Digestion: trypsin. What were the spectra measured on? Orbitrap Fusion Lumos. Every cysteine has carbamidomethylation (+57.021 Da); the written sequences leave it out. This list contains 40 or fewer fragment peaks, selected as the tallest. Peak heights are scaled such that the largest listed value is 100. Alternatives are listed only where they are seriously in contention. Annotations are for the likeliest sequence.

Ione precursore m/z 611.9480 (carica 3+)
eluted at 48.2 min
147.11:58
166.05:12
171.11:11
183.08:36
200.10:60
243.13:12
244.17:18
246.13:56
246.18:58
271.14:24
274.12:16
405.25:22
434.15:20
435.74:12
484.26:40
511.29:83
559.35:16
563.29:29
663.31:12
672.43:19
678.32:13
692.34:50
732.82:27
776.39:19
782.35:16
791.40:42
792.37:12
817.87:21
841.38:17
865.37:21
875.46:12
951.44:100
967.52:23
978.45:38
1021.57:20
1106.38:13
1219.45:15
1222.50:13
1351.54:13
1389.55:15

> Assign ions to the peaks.
y1 +K (147.11); y2 +V (246.18); y6 (678.32); y7 +Y (841.38); y8 +H (978.45); y10 +ED (1222.50); y11 +E (1351.54); y12^2+ +L (732.82); y13^2+ +V (782.35); y14^2+ +A (817.87); b2 +AQ (200.10); b3 +A (271.14); b2-NH3 (183.08)

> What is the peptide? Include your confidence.
AQAVLEEDHYGMEDVK (almost certain)
Further peaks fit a co-eluting peptide: CLCVEGYAPR (2+, m/z 612.78): b2 (274.12); b3 (434.15); y5 (563.29); y6 (692.34); y7 (791.40); y8 (951.44)